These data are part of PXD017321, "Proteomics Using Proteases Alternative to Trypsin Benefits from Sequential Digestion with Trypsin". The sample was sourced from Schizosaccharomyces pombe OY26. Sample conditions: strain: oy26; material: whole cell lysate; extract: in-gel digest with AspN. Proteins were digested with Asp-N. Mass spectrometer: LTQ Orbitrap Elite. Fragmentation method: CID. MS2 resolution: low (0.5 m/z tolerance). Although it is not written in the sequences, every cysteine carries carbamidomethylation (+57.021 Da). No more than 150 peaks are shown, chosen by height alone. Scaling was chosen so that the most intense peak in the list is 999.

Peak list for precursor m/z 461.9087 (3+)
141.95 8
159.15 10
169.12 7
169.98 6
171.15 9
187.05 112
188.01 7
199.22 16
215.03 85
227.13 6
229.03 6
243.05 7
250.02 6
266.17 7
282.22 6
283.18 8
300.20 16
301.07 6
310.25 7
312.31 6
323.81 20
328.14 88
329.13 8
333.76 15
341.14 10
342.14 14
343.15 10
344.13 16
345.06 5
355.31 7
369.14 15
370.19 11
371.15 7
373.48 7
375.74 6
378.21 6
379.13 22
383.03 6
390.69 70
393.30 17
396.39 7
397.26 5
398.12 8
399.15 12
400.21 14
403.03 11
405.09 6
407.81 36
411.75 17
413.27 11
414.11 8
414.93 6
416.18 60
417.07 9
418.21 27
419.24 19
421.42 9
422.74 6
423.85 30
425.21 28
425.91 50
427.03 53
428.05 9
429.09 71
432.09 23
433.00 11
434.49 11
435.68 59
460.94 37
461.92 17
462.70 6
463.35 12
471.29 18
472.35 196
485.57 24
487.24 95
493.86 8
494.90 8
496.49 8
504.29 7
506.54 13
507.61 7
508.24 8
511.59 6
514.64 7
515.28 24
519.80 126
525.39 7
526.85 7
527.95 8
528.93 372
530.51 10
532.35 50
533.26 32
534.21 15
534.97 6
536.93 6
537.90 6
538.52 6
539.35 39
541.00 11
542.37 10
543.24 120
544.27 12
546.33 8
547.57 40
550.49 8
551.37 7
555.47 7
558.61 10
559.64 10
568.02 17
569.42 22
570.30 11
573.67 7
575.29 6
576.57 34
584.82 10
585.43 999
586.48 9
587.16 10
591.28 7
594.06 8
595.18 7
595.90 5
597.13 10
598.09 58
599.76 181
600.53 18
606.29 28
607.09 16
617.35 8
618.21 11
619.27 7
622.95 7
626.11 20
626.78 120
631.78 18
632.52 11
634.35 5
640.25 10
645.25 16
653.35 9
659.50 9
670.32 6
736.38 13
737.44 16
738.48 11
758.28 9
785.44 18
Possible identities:
* DVLIGKIDADTHS (high)
Elemental formula: C59H98N16O22
Calculated monoisotopic mass: 1382.7042 Da
Explained intensity: 44%
Bonds covered: 3 of 12
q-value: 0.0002
Protein's organism: Schizosaccharomyces pombe
Order taken from the database: D1-V2, G5-S13
Ion assignments: 472.35 y(9) 2+; 528.93 y(10) 2+; 585.43 y(11) 2+; 215.03 b(2); 328.14 b(3); 519.80 y(10)-H2O 2+; 187.05 a(2)